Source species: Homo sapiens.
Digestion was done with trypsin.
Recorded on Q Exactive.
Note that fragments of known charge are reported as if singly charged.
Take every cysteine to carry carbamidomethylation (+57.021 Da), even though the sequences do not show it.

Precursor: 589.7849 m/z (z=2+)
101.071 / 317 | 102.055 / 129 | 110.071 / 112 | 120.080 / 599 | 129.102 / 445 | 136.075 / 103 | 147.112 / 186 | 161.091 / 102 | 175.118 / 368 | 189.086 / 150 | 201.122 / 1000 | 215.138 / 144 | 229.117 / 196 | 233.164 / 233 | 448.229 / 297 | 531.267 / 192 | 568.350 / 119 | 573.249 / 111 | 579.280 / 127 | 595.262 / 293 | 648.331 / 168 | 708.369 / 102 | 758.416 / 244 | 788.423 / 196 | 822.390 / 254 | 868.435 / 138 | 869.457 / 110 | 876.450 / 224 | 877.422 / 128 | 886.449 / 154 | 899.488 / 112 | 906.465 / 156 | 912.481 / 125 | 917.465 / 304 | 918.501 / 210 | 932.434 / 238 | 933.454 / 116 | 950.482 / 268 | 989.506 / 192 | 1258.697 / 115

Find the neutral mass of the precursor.
Take the m/z, subtract 1.00728, multiply what remains by 2, and you get 1177.555 Da.

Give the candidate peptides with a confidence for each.
DLQNLM(+15.99)SWR - 0.99

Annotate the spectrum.
201.122 [a2], 175.118 [y1], 101.071 [Q immonium], 448.229 [y3], 595.262 [y4], 822.390 [y6], 932.434 [y7-H2O], 229.117 [b2], 531.267 [y4-CH4SO], 886.449 [y7-CH4SO]

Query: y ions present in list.
y1, y3, y4 and y6.

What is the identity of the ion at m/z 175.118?
At m/z 175.118 the ion is y1, which denotes the last residue (R), charge 1+.

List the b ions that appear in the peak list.
b2.

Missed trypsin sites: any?
No missed sites.